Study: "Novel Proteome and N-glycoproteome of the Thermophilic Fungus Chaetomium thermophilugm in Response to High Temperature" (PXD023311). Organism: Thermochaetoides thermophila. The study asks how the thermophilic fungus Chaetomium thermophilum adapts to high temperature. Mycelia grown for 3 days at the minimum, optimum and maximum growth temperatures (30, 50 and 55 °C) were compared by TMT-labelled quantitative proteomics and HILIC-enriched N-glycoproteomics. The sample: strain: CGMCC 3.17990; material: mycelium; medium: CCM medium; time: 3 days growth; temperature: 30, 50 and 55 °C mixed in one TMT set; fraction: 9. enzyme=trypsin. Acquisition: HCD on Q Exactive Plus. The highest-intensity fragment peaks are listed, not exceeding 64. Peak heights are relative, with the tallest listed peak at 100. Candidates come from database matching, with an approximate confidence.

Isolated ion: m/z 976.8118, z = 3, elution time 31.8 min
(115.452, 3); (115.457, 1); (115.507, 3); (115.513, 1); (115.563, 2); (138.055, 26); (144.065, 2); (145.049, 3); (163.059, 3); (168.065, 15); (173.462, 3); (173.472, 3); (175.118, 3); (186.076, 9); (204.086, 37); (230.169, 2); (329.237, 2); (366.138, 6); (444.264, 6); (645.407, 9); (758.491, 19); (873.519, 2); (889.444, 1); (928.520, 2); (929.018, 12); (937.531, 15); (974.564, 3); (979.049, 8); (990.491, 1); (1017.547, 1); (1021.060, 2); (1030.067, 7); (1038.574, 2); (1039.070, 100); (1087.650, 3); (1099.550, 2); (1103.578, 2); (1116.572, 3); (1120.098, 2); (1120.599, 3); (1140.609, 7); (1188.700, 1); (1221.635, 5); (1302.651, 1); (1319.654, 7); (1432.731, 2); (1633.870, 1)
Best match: [TMT6plex]-VDN[Glycan:HexNAc2Hex4]QTLTDIPLFLR
Estimated confidence: 90%
Also possible: none close
PTMs: a TMT 6/10/11-plex tag on the N-terminus and an N-glycan of composition HexNAc2Hex4 on N3
Molecular formula: C122[13C]4H207N22[15N]O55
Calculated mass: 2927.4212 Da
Taxon: Chaetomium thermophilum
Measured neutral mass: 2927.414 Da
Interpreted peaks: y1 at 175.12; y5 at 645.41; y6 at 758.49; y7 at 873.52; y8 at 974.56; y9 at 1087.65; y10 at 1188.70; b1 at 329.24; b2 at 444.26; b8 at 1116.57; b8-NH3 at 1099.55; oxonium HexNAc fragment at 138.06; oxonium HexNAc fragment at 144.07; oxonium HexNAc-2H2O at 168.07; oxonium HexNAc-H2O at 186.08; oxonium HexNAc at 204.09; oxonium HexHexNAc at 366.14; Y0^2 at 937.53; Y1^2 at 1039.07; Y2^2 at 1140.61; Y3^2 at 1221.64; tag ion at 230.17